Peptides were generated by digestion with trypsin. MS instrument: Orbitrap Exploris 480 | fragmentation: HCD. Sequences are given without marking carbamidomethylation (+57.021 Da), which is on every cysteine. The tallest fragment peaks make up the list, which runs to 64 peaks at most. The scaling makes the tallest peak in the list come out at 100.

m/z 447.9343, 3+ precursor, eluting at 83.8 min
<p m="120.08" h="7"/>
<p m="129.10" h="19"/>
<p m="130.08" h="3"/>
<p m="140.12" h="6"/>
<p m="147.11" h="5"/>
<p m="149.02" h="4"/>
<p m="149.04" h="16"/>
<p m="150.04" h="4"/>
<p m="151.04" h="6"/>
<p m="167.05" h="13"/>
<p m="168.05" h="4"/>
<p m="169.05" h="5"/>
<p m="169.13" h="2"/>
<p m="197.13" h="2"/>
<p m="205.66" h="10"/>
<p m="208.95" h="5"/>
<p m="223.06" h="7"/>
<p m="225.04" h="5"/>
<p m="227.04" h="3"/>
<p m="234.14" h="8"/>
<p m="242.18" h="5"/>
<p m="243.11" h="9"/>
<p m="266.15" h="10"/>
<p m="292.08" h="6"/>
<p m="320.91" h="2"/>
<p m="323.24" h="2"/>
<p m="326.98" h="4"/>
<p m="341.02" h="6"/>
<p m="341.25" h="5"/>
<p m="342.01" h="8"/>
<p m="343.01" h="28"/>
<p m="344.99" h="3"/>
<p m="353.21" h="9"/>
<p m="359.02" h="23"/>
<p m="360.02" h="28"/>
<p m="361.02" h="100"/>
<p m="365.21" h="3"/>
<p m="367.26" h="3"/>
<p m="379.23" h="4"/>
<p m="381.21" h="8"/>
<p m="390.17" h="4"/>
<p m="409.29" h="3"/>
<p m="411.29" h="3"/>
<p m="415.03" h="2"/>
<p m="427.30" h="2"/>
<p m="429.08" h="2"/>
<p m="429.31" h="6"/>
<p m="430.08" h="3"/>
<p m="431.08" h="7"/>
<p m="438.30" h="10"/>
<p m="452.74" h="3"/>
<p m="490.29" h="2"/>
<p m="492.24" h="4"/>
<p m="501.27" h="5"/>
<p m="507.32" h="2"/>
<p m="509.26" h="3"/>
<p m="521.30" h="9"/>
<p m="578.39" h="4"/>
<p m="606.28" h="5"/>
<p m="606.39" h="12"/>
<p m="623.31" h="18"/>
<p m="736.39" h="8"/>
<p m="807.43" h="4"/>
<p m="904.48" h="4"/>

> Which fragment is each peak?
F immonium = 120.08; y1-H2O = 129.10; y1-NH3 = 130.08; y1 = 147.11; y2 = 234.14; b2 = 242.18; int. PPA = 266.15; b3-H2O = 323.24; b3 = 341.25; int. VPPA = 365.21; int. PPAL = 379.23; y3 = 381.21; int. NQF = 390.17; b4 = 438.30; y8++ = 452.74; y4-NH3 = 492.24; y9++ = 501.27; y4 = 509.26; a6 = 578.39; y5-NH3 = 606.28; b6 = 606.39; y5 = 623.31; y6 = 736.39; y7 = 807.43; y8 = 904.48

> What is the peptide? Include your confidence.
LKVPPALNQFSK [almost certain]

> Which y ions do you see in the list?
y1, y2, y3, y4, y5, y6, y7, y8 and y9.

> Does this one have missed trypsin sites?
The missed-cleavage count is 1, with no cut after K2.

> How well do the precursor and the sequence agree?
The calculated m/z comes out at 447.9345, for an error of -0.4 ppm.